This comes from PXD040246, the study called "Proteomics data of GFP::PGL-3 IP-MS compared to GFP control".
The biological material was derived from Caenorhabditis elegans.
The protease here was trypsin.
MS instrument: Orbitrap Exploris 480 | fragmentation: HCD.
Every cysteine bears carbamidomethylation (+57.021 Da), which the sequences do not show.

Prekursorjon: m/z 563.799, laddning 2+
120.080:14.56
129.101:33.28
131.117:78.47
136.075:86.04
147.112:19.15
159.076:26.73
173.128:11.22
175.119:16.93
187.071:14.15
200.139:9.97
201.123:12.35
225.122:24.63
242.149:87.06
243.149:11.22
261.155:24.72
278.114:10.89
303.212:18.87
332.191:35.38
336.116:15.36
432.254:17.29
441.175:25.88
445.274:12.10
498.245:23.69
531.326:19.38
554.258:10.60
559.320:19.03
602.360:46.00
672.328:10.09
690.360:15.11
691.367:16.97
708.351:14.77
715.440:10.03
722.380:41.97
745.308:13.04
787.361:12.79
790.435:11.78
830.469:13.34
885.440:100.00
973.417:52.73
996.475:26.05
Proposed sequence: LQYYNIANK (0.99)
Mods: none | Elemental formula: C52H79N13O15 | Calculated monoisotopic mass: 1125.5819 Da | Precursor neutral mass: 1125.583 Da
Identified fragments: 129.101 is y1-H2O, 136.075 is Imm-Y, 147.112 is y1, 225.122 is b2-NH3, 242.149 is b2, 261.155 is y2, 278.114 is int(YN), 332.191 is y3, 441.175 is int(YYN), 445.274 is y4, 554.258 is int(YYNI), 559.320 is y5, 722.380 is y6, 885.440 is y7, 996.475 is y8-NH3